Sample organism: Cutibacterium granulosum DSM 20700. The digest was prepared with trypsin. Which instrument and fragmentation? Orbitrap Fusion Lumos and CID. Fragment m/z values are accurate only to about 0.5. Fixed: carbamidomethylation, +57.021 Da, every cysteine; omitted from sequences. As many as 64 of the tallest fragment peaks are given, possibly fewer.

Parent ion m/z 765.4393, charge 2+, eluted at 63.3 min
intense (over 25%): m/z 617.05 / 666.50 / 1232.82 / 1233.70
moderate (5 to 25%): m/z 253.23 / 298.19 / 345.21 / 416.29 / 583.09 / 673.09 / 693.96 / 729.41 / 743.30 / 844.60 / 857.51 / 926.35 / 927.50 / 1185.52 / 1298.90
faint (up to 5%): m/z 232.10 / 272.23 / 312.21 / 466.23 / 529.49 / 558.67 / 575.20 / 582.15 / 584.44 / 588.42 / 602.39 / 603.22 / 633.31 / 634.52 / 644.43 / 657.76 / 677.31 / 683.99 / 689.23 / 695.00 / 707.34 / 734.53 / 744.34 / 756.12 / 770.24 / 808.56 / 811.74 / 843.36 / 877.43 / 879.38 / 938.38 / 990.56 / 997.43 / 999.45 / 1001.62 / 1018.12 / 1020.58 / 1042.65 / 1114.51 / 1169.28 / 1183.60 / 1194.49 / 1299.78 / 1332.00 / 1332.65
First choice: VVVPDYQLSLAIGR - confident
Calculated mass: 1528.8613 Da | Explained intensity: 61% | Backbone bonds with an ion: 9 of 13 | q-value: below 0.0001 | Source protein: Transcription termination/antitermination protein NusA (nusA, U1F928) | Organism: Cutibacterium granulosum | Order taken from the database: P4-D5, L8-S9, G13-R14
Labelled peaks: 232.10 [y(2)+]; 345.21 [y(3)+]; 416.29 [y(4)+]; 729.41 [y(7)+]; 857.51 [y(8)+]; 1020.58 [y(9)+]; 1232.82 [y(11)+]; 617.05 [y(11)++]; 666.50 [y(12)++]; 298.19 [b(3)+]; 1001.62 [b(9)+]; 1114.51 [b(10)+]; 1185.52 [b(11)+]; 1298.90 [b(12)+]; 1233.70 [y(11)+ iso1]; 1299.78 [b(12)+ iso1]